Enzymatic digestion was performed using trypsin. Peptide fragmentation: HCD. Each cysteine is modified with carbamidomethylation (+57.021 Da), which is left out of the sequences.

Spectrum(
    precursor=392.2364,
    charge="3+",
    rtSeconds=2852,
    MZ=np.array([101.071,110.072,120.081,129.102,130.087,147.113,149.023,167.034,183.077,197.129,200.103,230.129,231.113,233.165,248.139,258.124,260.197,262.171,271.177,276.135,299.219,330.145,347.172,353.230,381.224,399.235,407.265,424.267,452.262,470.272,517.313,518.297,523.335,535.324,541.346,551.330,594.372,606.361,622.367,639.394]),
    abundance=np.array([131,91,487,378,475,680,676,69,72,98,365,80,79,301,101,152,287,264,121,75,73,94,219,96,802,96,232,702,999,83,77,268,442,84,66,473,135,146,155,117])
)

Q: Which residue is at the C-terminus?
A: Lysine [K].

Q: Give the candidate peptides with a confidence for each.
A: ELRAVAQFIK - high

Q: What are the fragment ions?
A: [(101.071, "imm(Q)"), (120.081, "imm(F)"), (129.102, "y1-H2O+"), (130.087, "y1-NH3+"), (147.113, "y1+"), (200.103, "int AQ"), (248.139, "int QF-CO"), (260.197, "y2+"), (276.135, "int QF"), (347.172, "int AQF"), (381.224, "b3-H2O+"), (399.235, "b3+"), (407.265, "y3+"), (452.262, "b4-H2O+"), (470.272, "b4+"), (517.313, "y4-H2O+"), (518.297, "y4-NH3+"), (535.324, "y4+"), (551.330, "b5-H2O+"), (606.361, "y5+"), (622.367, "b6-H2O+")]